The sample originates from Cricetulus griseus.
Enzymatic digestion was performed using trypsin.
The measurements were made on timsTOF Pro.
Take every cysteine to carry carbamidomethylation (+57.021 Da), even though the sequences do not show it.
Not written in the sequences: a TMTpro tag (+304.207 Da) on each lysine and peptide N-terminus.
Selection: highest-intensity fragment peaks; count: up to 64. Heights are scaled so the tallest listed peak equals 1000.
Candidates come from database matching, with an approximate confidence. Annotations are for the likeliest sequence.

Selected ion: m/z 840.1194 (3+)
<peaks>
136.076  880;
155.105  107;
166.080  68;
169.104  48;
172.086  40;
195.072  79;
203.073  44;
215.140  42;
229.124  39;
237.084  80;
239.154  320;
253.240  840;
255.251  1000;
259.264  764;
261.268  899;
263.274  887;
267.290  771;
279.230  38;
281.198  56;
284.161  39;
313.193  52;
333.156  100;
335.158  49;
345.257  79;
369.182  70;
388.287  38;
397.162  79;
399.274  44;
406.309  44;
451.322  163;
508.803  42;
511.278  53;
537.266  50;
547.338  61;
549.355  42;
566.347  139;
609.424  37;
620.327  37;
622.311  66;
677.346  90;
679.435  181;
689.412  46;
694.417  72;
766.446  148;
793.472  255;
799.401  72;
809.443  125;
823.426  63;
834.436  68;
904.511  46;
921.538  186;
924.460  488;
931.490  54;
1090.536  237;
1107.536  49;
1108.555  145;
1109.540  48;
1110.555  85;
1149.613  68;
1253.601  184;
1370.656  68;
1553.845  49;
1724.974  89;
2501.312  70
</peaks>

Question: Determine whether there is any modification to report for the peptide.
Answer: No reportable modification.

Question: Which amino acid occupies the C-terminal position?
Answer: That is lysine (K).

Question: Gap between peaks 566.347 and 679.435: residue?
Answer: The spacing comes out at 113.088. That corresponds to leucine or isoleucine (L/I), residue mass 113.084.

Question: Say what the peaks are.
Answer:
ion	m/z
Y immonium	136.08
y1	451.32
y6-H2O++	508.80
b2	547.34
y2	566.35
y3	679.44
b3	694.42
y4	793.47
b4	809.44
p-NH3+++	834.44
y5-NH3	904.51
y5	921.54
b5	924.46
b7-H2O	1090.54
b7	1108.56
b8-H2O	1253.60
b9	1370.66

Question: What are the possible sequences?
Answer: ELFDDPSYVNIQNLDK (99%)

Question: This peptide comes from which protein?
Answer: SHC-transforming protein 1 (Shc1, G3HC68), residues 416 to 431.

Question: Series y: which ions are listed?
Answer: y1, y2, y3, y4 and y5.

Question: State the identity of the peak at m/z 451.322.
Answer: Peak at m/z 451.322, assigned y1: the last residue (K), charge 1+.